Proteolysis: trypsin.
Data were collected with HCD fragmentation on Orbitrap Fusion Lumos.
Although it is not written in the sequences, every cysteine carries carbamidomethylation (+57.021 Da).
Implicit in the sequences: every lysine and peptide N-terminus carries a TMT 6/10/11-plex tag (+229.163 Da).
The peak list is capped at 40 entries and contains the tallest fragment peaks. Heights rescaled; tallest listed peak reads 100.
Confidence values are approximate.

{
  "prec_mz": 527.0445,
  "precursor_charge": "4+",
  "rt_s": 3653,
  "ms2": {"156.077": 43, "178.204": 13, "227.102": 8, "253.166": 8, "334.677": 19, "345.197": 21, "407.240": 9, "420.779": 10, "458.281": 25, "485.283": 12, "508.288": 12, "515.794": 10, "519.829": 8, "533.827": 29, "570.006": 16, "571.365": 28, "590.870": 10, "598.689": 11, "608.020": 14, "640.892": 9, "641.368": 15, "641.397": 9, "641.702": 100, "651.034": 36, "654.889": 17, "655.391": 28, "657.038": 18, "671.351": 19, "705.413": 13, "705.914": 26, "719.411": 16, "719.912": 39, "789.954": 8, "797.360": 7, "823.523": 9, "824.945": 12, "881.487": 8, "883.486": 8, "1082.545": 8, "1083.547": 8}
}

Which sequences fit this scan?
1) DILLRPELEELRNEH (confidence 0.99)

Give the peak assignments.
* 156.077 = y1
* 533.827 = b7^2
* 571.365 = b3
* 458.281 = b2
* 345.197 = b1
* 334.677 = y5^2
* 654.889 = b9^2
* 719.411 = b10^2
* 420.779 = b5^2
* 823.523 = b5-17

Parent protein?
NADH-cytochrome b5 reductase 3 (Cyb5r3, Q9DCN2), residues 215 to 229.

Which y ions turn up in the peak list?
y1 and y5.

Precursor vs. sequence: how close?
Taking 527.0443 as the calculated m/z, the error equals +0.4 ppm.

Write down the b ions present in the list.
b1, b2, b3, b5, b7, b9 and b10.